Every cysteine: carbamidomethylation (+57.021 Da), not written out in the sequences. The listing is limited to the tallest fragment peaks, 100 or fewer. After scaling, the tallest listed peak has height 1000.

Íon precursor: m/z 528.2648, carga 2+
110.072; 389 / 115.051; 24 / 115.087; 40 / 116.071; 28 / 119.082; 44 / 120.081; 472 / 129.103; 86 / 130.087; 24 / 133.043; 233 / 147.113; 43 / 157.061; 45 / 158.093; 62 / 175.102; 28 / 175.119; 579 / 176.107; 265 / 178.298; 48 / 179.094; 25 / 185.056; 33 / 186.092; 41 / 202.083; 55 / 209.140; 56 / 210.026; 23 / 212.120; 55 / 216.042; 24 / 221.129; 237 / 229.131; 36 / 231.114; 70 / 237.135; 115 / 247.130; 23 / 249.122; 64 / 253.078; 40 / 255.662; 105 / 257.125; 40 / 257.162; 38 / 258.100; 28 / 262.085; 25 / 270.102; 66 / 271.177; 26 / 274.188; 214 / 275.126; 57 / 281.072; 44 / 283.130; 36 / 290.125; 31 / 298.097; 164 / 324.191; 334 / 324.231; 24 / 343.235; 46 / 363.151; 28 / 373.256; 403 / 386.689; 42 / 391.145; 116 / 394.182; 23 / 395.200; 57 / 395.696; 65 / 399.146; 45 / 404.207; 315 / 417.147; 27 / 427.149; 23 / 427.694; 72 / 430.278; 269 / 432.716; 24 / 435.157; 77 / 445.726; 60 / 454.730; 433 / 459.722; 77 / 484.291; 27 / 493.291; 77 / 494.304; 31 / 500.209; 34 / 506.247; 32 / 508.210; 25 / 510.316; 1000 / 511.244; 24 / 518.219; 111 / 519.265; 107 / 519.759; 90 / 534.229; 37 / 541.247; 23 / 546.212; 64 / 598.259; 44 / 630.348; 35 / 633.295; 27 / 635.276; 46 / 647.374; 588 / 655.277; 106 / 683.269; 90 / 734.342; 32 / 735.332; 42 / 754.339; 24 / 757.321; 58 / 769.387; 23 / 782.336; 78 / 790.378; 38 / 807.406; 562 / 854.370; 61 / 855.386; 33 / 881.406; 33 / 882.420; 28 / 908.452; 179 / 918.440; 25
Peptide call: FTCHHVVR
ID confidence: 0.99
PTMs: only the fixed ones
Precursor error: +1.9 ppm
Cleavages seen: 7 of 7
Protein: Insulin receptor (INSR, P06213)
Observed mass: 1054.515 Da
Residues whose order the peaks leave open: none
Annotated peaks: y(4) at 510.316, y(5) at 647.374, y(1) at 175.119, y(6) at 807.406, F immonium at 120.081, y(7)^2 at 454.730, y(3) at 373.256, H immonium at 110.072, y(5)^2 at 324.191, y(6)^2 at 404.207, a(2) at 221.129, C(cam) immonium at 133.043, y(2) at 274.188, y(7) at 908.452, CH internal at 298.097, b(3)-H2O at 391.145, HV internal at 237.135, a(4) at 518.219, a(5) at 655.277, y(4)^2 at 255.662, b(5) at 683.269, b(6) at 782.336, y(4)-NH3 at 493.291, CHH internal at 435.157, b(2)-H2O at 231.114, CH-CO internal at 270.102, y(6)-NH3^2 at 395.696, b(2) at 249.122, b(4) at 546.212, y(1)-NH3 at 158.093, y(7)-H2O^2 at 445.726, HH internal at 275.126, HV-CO internal at 209.140, TCH internal at 399.146, y(2)-NH3 at 257.162, y(6)-NH3 at 790.378, CHHV internal at 534.229, y(5)-NH3 at 630.348, b(7) at 881.406, TC internal at 262.085, HH-CO internal at 247.130

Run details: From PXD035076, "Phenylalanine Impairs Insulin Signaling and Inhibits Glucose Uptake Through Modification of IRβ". The analysed material came from Homo sapiens. Sample details: strain: HepG2; material: cells; genotype: ectopic expression of FLAG-tagged insulin receptor; extract: anti-FLAG immunoprecipitation of insulin receptor, on-bead trypsin digest. Digestion enzyme: trypsin. Tandem mass spectra were obtained on Orbitrap Fusion Lumos by means of HCD fragmentation.